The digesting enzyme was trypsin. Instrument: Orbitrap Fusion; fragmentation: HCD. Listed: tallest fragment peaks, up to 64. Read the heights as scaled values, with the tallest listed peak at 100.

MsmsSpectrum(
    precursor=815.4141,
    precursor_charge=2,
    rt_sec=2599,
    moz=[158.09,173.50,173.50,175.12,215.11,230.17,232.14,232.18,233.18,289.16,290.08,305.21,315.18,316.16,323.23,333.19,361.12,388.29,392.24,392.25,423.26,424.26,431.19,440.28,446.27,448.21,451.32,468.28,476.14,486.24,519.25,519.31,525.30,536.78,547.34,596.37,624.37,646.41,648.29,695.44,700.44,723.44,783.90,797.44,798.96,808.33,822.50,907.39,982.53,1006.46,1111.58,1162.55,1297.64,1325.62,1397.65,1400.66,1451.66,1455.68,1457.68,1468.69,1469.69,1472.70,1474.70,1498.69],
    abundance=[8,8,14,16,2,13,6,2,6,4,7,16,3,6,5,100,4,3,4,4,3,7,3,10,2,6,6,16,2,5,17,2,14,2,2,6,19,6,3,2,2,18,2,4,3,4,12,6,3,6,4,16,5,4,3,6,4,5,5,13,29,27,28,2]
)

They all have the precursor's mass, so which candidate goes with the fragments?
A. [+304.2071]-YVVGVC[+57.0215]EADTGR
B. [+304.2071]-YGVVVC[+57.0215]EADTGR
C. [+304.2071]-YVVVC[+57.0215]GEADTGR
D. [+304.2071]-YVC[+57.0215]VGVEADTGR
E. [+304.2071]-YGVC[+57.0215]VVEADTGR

The answer is B, [+304.2071]-YGVVVC[+57.0215]EADTGR. Number of matched b and y ions: 15 for A, 18 for B, 11 for C, 11 for D and 14 for E.

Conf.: very high
Fragment matches: 175.12 is y1; 232.14 is y2; 333.19 is y3; 448.21 is y4; 519.25 is y5; 648.29 is y6; 808.33 is y7; 907.39 is y8; 1006.46 is y9; 1162.55 is y11; 468.28 is b1; 525.30 is b2; 624.37 is b3; 723.44 is b4; 822.50 is b5; 982.53 is b6; 1111.58 is b7; 1297.64 is b9; 158.09 is y1-NH3; 215.11 is y2-NH3; 315.18 is y3-H2O; 316.16 is y3-NH3; 431.19 is y4-NH3; 440.28 is a1; 596.37 is a3; 695.44 is a4; 290.08 is internal C[+57.0215]E; 361.12 is internal C[+57.0215]EA; 476.14 is internal C[+57.0215]EAD; 305.21 is cleaved tag